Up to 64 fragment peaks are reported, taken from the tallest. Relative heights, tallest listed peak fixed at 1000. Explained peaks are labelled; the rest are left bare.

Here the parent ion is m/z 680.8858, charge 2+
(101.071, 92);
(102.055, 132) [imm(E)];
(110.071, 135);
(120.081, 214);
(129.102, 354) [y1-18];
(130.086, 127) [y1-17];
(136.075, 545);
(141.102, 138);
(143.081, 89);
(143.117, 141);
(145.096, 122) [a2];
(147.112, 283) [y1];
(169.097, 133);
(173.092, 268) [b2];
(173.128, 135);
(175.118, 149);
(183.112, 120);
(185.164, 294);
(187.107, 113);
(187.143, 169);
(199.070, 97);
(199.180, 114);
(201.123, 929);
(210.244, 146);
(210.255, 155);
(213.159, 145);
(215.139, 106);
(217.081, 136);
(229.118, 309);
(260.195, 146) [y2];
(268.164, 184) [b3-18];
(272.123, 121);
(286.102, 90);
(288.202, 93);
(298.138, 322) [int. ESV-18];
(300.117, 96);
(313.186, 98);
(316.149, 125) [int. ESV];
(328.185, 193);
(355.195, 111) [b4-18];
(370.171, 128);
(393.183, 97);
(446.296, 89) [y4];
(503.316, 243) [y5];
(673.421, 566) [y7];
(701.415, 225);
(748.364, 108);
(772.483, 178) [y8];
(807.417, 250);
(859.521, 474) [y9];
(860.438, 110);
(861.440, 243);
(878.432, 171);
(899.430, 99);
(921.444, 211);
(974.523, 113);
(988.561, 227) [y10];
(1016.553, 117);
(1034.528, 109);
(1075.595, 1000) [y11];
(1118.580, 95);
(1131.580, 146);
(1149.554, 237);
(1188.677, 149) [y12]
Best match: ATISESVGLGSVIK
Confidence: 99%
Calculated monoisotopic mass: 1359.7609 Da
Precursor mass error: -2.9 ppm
Share of listed intensity explained: 40%
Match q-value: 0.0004
Order not fixed by the main ion series: A1-T2, G8-L9, S11-V12

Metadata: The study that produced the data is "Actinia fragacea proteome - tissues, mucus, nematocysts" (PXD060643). Taxon: Actinia fragacea. The enzyme used for digestion was trypsin. Which instrument and fragmentation? Q Exactive HF and HCD.